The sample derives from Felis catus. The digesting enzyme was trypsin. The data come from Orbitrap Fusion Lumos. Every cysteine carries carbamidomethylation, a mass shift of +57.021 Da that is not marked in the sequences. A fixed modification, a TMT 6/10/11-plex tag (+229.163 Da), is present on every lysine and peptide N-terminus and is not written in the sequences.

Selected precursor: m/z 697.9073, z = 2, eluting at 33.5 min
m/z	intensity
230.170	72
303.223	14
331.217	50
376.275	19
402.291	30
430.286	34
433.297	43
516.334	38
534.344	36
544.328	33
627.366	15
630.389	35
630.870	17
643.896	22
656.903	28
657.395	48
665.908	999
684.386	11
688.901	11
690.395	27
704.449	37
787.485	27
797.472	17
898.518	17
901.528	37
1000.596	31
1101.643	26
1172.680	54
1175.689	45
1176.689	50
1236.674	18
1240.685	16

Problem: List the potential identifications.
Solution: TVNM(+15.99)GLTGK
Confidence: firm, 99%

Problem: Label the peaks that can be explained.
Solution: intact tag 230.170, a1 303.223, b1 331.217, y1 376.275, a2 402.291, b2 430.286, y2 433.297, a3 516.334, y3 534.344, b3 544.328, b4-CH4SO 627.366, precursor-CH4SO++ 665.908, b5-CH4SO 684.386, precursor-H2O++ 688.901, y5 704.449, y6-CH4SO 787.485, b6-CH4SO 797.472, b7-CH4SO 898.518, y7-CH4SO 901.528, y8-CH4SO 1000.596

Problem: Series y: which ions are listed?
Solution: y1, y2, y3 and y5.

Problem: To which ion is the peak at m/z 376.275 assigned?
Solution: Identity of m/z 376.275: y1 - the last residue (K), charge 1+.